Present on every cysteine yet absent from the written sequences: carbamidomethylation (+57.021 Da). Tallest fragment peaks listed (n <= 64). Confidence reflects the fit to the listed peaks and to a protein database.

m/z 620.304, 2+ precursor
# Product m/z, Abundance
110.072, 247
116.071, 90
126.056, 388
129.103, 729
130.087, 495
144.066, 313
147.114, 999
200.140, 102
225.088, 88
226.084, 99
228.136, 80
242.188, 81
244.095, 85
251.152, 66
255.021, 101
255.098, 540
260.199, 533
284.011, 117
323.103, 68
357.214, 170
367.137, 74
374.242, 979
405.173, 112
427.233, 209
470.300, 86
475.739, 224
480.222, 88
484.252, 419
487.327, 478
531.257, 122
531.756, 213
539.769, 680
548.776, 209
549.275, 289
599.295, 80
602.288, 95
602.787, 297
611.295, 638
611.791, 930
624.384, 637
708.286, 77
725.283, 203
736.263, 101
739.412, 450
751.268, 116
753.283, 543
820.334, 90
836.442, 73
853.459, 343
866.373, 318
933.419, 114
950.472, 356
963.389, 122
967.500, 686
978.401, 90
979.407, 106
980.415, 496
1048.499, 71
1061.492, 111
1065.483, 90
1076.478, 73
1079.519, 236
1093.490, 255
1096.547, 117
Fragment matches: y(1) at 147.114 | y(2) at 260.199 | y(3) at 374.242 | y(4) at 487.327 | y(5) at 624.384 | y(6) at 739.412 | y(7) at 853.459 | y(7)(2+) at 427.233 | y(8) at 967.500 | y(8)(2+) at 484.252 | y(9) at 1096.547 | y(9)(2+) at 548.776 | b(1) at 144.066 | b(6) at 753.283 | b(7) at 866.373 | b(8) at 980.415 | b(9) at 1093.490 | y(1)-H2O at 129.103 | y(1)-NH3 at 130.087 | y(2)-H2O at 242.188 | y(3)-NH3 at 357.214 | y(4)-NH3 at 470.300 | y(7)-NH3 at 836.442 | y(8)-NH3 at 950.472 | y(8)-NH3(2+) at 475.739 | y(9)-NH3 at 1079.519 | y(9)-H2O(2+) at 539.769 | b(2)-H2O at 255.098 | b(6)-NH3 at 736.263 | b(8)-NH3 at 963.389 | b(9)-NH3 at 1076.478 | a(1) at 116.071 | a(6) at 725.283 | p-H2O(2+) at 611.295 | p-NH3(2+) at 611.791 | int IN-CO at 200.140 | int EN-H2O at 226.084 | int IN at 228.136 | int EN at 244.095 | int HI at 251.152 | int NDH at 367.137 | int NDHI at 480.222 | imm H at 110.072
Putative peptide: (ac)-TENNDHINLK
Posterior probability: 99%
Lower-ranked matches: none in contention
PTMs: acetylation on the N-terminus | Elemental formula: C51H82N16O20 | Bond coverage: 9 of 9 | Protein's organism: Homo sapiens | Observed mass: 1238.593 Da | Order taken from the database: none

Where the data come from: The sample was sourced from Homo sapiens. Digest: trypsin. Fragmented by HCD.